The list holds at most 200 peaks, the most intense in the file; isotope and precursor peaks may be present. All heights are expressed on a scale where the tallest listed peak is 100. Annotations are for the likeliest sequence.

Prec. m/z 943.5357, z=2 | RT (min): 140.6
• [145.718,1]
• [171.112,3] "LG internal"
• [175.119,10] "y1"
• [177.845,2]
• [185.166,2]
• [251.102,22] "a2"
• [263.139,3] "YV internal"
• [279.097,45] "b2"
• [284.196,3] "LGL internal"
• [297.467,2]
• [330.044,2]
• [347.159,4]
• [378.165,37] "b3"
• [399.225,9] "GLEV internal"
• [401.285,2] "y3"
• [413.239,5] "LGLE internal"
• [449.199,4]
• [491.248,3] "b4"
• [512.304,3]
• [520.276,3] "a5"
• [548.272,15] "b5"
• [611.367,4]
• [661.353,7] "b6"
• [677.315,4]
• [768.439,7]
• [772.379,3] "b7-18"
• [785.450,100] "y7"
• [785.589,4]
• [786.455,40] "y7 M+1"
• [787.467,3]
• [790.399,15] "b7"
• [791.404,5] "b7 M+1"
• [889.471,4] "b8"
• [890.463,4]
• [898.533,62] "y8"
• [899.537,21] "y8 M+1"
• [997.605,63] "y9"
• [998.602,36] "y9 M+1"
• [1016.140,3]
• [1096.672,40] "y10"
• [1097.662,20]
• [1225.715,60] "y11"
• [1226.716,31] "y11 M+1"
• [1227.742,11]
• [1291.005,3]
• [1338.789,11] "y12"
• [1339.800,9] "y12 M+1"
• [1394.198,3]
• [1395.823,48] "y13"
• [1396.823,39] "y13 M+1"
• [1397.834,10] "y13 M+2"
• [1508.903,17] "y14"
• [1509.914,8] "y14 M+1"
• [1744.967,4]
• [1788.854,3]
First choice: DYVLGLEVVLPSGE(me)IIR [very likely]
Error: +0.4 ppm
Protein match: (S)-2-hydroxy-acid dehydrogenase (MMINT_03090, R9T5B1)
Observed mass: 1885.057 Da

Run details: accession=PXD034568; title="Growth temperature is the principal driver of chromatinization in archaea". Conditions of this sample: organism: Methanomassiliicoccus luminyensis; strain: DSM 25720; material: cells; extract: whole cell extract; time: 10 days growth. Proteins were digested with trypsin. Acquired on Q Exactive with HCD.